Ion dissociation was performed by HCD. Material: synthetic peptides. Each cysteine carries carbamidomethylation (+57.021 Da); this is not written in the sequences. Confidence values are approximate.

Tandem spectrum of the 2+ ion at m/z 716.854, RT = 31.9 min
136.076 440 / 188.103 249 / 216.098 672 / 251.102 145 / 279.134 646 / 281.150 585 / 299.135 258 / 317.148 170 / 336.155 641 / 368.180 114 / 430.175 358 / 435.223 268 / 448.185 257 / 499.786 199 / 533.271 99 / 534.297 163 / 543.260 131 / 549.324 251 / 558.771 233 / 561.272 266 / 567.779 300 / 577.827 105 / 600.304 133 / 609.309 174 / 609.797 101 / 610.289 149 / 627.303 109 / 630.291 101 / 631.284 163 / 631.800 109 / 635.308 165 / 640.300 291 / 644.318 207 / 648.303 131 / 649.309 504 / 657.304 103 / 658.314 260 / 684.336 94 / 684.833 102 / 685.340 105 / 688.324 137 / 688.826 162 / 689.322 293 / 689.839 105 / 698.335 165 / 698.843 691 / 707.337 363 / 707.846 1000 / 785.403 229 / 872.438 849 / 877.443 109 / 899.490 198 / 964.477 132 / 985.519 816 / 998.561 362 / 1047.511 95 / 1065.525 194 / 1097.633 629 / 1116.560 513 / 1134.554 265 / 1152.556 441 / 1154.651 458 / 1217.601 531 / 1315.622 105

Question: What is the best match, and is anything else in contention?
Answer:
- NTTMLSKTSTSYV (confident, 99%)

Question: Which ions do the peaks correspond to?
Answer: 136.076 immonium Y, 188.103 a_2, 216.098 b_2, 251.102 SY internal, 281.150 y_2, 299.135 b_3-H2O, 317.148 b_3, 368.180 y_3, 430.175 b_4-H2O, 448.185 b_4, 533.271 b_10^2, 543.260 b_5-H2O, 561.272 b_5, 567.779 b_11-H2O^2, 600.304 y_11-H2O^2, 609.309 y_11^2, 630.291 b_6-H2O, 631.284 b_6-NH3, 648.303 b_6, 649.309 b_12-H2O^2, 657.304 y_6, 658.314 b_12^2, 707.846 parent-H2O^2, 785.403 y_7, 872.438 y_8, 877.443 b_8, 964.477 b_9, 985.519 y_9, 1047.511 b_10-H2O, 1065.525 b_10, 1116.560 y_10, 1134.554 b_11-H2O, 1152.556 b_11, 1217.601 y_11, 1315.622 b_12

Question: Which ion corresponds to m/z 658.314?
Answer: The ion b_12^2 gives the peak at m/z 658.314; it corresponds to the first 12 residues (NTTMLSKTSTSY), charge 2+.

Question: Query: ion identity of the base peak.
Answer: It is parent-H2O^2 at m/z 707.846: the whole peptide after loss of water.